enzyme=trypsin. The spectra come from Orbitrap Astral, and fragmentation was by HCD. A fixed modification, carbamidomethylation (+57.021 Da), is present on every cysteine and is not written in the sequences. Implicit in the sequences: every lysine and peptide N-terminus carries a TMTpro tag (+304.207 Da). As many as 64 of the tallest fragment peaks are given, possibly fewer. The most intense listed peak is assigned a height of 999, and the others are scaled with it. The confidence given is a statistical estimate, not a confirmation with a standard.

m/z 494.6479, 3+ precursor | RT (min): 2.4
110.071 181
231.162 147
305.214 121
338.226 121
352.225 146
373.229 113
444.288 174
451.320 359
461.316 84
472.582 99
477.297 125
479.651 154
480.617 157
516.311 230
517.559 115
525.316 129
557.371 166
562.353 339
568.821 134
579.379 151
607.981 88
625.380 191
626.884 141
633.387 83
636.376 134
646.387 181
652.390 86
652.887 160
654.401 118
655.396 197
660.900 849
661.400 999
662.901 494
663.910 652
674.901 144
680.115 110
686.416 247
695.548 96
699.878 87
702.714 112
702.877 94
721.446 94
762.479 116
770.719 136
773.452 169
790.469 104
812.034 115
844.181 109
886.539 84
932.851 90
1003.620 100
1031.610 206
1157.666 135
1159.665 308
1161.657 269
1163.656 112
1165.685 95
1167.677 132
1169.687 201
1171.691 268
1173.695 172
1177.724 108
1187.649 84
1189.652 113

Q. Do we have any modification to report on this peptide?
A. Negative.

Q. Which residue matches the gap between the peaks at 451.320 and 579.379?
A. A gap of 128.059 fits glutamine (Q), residue mass 128.059.

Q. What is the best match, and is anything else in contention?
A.
1) RIESLQK (prob. 95%)

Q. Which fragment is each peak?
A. [(231.162, "b1(2+)"), (305.214, "whole tag"), (338.226, "y3-NH3(2+)"), (352.225, "b3(2+)"), (451.320, "y1"), (461.316, "b1"), (516.311, "b6(2+)"), (557.371, "b2-NH3"), (562.353, "y2-NH3"), (579.379, "y2"), (686.416, "b3-NH3"), (762.479, "a4"), (773.452, "b4-NH3"), (790.469, "b4"), (886.539, "b5-NH3"), (1003.620, "y6-H2O"), (1031.610, "b6")]